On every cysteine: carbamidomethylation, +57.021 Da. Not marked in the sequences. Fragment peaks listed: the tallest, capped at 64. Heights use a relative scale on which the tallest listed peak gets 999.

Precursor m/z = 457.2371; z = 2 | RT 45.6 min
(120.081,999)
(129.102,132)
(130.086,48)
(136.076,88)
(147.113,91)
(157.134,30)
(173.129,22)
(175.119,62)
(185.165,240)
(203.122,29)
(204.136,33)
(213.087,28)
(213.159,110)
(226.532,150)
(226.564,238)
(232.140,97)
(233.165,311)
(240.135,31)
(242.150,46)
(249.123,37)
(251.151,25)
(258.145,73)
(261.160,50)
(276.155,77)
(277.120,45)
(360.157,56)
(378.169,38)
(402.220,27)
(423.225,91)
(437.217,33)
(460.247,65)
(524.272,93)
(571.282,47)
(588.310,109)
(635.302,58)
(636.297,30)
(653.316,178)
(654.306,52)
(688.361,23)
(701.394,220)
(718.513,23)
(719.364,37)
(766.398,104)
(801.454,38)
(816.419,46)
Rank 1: FLETFEK 0.99
Modifications: none
Cleavages seen: 6 of 6
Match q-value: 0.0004
From protein: D-serine dehydratase (FOMPIDRAFT_1028122, S8EGY6)
Precursor neutral mass: 912.460 Da
Order not shown by the fragments: none
Ions assigned:
(120.081,999) = F immonium
(129.102,132) = y1-H2O+
(130.086,48) = y1-NH3+
(136.076,88) = n/a
(147.113,91) = y1+
(157.134,30) = n/a
(173.129,22) = n/a
(175.119,62) = n/a
(185.165,240) = n/a
(203.122,29) = n/a
(204.136,33) = n/a
(213.087,28) = n/a
(213.159,110) = n/a
(226.532,150) = n/a
(226.564,238) = n/a
(232.140,97) = n/a
(233.165,311) = a2+
(240.135,31) = n/a
(242.150,46) = n/a
(249.123,37) = TF internal
(251.151,25) = n/a
(258.145,73) = y2-H2O+
(261.160,50) = b2+
(276.155,77) = y2+
(277.120,45) = FE internal
(360.157,56) = ETF-H2O internal
(378.169,38) = ETF internal
(402.220,27) = n/a
(423.225,91) = y3+
(437.217,33) = n/a
(460.247,65) = n/a
(524.272,93) = y4+
(571.282,47) = n/a
(588.310,109) = n/a
(635.302,58) = y5-H2O+
(636.297,30) = n/a
(653.316,178) = y5+
(654.306,52) = n/a
(688.361,23) = n/a
(701.394,220) = n/a
(718.513,23) = n/a
(719.364,37) = n/a
(766.398,104) = y6+
(801.454,38) = n/a
(816.419,46) = n/a

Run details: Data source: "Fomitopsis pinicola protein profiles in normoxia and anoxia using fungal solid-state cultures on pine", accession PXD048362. This sample is of Fomitopsis pinicola origin. The digestion used trypsin. Instrument | Orbitrap Exploris 480.